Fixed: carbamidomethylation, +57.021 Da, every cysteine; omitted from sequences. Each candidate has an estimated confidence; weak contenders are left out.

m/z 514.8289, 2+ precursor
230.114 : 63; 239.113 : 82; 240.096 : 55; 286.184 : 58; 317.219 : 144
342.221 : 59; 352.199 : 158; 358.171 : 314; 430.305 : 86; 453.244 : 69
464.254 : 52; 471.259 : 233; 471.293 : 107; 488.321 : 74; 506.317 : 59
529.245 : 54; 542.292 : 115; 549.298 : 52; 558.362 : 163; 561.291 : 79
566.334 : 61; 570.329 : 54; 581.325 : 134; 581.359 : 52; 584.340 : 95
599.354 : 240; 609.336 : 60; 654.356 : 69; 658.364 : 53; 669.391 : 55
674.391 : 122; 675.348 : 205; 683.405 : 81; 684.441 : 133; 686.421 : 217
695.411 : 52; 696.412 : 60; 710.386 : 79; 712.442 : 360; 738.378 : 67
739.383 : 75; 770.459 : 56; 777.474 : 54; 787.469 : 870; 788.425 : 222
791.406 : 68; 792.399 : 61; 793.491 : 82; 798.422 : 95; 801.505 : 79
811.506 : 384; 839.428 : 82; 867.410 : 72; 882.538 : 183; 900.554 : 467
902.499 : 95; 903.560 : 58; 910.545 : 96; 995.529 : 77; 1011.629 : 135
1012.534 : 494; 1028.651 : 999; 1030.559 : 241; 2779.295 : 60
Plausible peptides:
1. KLTQQIVAK - near certain
PTMs: none | Elemental formula: C46H85N13O13 | Error: +4.1 ppm | Intensity explained: 55% | Bonds covered: 8 of 8 | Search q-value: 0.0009 | Measured neutral mass: 1027.643 Da | Order not fixed by the main ion series: none
Annotated peaks:
230.114 : 63 n/a; 239.113 : 82 n/a; 240.096 : 55 n/a; 286.184 : 58 n/a; 317.219 : 144 y3+
342.221 : 59 n/a; 352.199 : 158 n/a; 358.171 : 314 internal TQQ; 430.305 : 86 y4+; 453.244 : 69 n/a
464.254 : 52 n/a; 471.259 : 233 internal LTQQ; 471.293 : 107 b4+; 488.321 : 74 n/a; 506.317 : 59 prec-NH3++
529.245 : 54 n/a; 542.292 : 115 n/a; 549.298 : 52 n/a; 558.362 : 163 y5+; 561.291 : 79 n/a
566.334 : 61 n/a; 570.329 : 54 n/a; 581.325 : 134 n/a; 581.359 : 52 n/a; 584.340 : 95 n/a
599.354 : 240 b5+; 609.336 : 60 n/a; 654.356 : 69 n/a; 658.364 : 53 n/a; 669.391 : 55 y6-NH3+
674.391 : 122 n/a; 675.348 : 205 n/a; 683.405 : 81 n/a; 684.441 : 133 a6+; 686.421 : 217 y6+
695.411 : 52 b6-NH3+; 696.412 : 60 n/a; 710.386 : 79 n/a; 712.442 : 360 b6+; 738.378 : 67 n/a
739.383 : 75 n/a; 770.459 : 56 n/a; 777.474 : 54 n/a; 787.469 : 870 y7+; 788.425 : 222 n/a
791.406 : 68 n/a; 792.399 : 61 n/a; 793.491 : 82 b7-H2O+; 798.422 : 95 n/a; 801.505 : 79 n/a
811.506 : 384 b7+; 839.428 : 82 n/a; 867.410 : 72 n/a; 882.538 : 183 b8+; 900.554 : 467 y8+
902.499 : 95 n/a; 903.560 : 58 n/a; 910.545 : 96 n/a; 995.529 : 77 n/a; 1011.629 : 135 n/a
1012.534 : 494 n/a; 1028.651 : 999 prec+; 1030.559 : 241 n/a; 2779.295 : 60 n/a

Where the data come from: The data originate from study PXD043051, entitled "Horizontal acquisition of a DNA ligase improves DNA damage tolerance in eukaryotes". This sample is of Adineta vaga origin. Sample conditions: material: whole animal soluble protein extract. The protease here was trypsin. Run on timsTOF Pro.